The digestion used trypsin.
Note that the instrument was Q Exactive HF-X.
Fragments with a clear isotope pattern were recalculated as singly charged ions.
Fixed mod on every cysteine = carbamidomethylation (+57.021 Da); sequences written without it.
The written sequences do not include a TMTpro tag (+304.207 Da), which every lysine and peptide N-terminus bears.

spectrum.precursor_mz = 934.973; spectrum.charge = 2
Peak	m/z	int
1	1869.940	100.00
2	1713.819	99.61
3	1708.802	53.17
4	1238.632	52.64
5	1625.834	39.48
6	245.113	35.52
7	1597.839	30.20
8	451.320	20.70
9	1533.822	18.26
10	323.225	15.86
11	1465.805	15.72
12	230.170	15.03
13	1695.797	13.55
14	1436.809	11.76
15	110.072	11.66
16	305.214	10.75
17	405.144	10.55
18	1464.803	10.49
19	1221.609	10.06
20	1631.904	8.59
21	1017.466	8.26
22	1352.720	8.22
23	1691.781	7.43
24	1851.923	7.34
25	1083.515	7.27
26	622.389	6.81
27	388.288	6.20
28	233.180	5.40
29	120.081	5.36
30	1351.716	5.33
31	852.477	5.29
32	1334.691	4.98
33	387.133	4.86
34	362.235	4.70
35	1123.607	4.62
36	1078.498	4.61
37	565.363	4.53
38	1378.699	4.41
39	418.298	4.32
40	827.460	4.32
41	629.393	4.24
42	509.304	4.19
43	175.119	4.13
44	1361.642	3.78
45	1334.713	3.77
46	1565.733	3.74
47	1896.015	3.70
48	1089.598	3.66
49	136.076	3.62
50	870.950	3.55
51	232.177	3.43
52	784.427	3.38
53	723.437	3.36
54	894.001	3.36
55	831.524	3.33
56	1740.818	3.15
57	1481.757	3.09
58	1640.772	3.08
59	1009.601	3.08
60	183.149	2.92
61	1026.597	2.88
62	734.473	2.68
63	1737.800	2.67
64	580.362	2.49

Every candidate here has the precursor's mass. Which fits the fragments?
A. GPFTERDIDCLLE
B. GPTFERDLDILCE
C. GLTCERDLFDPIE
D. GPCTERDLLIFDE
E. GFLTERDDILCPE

E, sequence GFLTERDDILCPE. Ion types: b and y; matched: 1 for A, 1 for B, 1 for C, 1 for D and 12 for E.

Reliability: 0.99
Annotated peaks:
immonium F	120.08
y2	245.11
whole tag	305.21
b1	362.24
y3-H2O	387.13
y3	405.14
b2	509.30
b3	622.39
b4	723.44
b5	852.48
y8	1017.47
b7	1123.61
b8-NH3	1221.61
b8	1238.63
b9-NH3	1334.69
b9	1351.72
b9 isotope	1352.72
a10	1436.81
b10	1464.80
b10 isotope	1465.81